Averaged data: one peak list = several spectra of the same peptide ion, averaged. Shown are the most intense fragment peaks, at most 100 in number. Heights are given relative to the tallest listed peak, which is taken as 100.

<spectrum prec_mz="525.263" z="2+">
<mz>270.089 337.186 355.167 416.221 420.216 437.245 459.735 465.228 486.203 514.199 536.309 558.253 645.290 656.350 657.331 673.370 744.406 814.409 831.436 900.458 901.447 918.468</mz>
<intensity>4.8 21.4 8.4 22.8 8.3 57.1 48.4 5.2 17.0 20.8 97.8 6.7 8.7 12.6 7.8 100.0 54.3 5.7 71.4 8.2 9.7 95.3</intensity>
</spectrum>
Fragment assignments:
mz,ion
437.245,y3 +YVR
536.309,y4 +V
673.370,y5 +H
337.186,y5 2+
744.406,y6 +A
831.436,y7 +S
416.221,y7 2+
918.468,y8 +S
459.735,y8 2+
514.199,b5
420.216,y3-NH3
814.409,y7-NH3
900.458,y8-H2O
901.447,y8-NH3
486.203,a5
Match: MSSAHVYVR (near certain)
Modifications: none | Molecular formula: C45H72N14O13S | Calculated mass: 1048.5124 Da

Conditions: Source organism: Zea mays. Ion dissociation was performed by CID.